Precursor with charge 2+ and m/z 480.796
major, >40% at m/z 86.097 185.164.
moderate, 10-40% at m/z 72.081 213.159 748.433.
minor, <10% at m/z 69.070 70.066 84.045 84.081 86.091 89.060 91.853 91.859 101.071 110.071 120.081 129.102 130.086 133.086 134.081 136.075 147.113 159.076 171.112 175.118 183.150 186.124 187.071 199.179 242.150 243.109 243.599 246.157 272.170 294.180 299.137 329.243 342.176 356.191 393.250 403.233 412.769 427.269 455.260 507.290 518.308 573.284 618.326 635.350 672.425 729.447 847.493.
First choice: IVLQNVFK
Match probability: 99%
Modifications: none
Elemental formula: C46H77N11O11
Calculated mass: 959.5804 Da
Intensity explained: 79%
Bond coverage: 7 of 7
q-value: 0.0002
Precursor neutral mass: 959.577 Da
Assigned peaks: 72.081 = immonium V; 84.045 = immonium Q-NH3; 84.081 = immonium K-NH3; 86.097 = immonium L/I; 101.071 = immonium Q; 120.081 = immonium F; 129.102 = y1-H2O; 130.086 = y1-NH3; 147.113 = y1; 185.164 = a2; 213.159 = b2; 242.150 = LQ internal; 243.109 = QN internal; 294.180 = y2; 342.176 = QNV internal; 356.191 = LQN internal; 393.250 = y3; 455.260 = VLQN internal; 507.290 = y4; 618.326 = y5-NH3; 635.350 = y5; 748.433 = y6; 847.493 = y7

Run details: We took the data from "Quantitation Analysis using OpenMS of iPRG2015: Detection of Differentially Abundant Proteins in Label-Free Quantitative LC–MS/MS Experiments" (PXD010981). The sample comes from Saccharomyces cerevisiae. Enzyme used for proteolysis: trypsin. Instrument and fragmentation method: Q Exactive, HCD.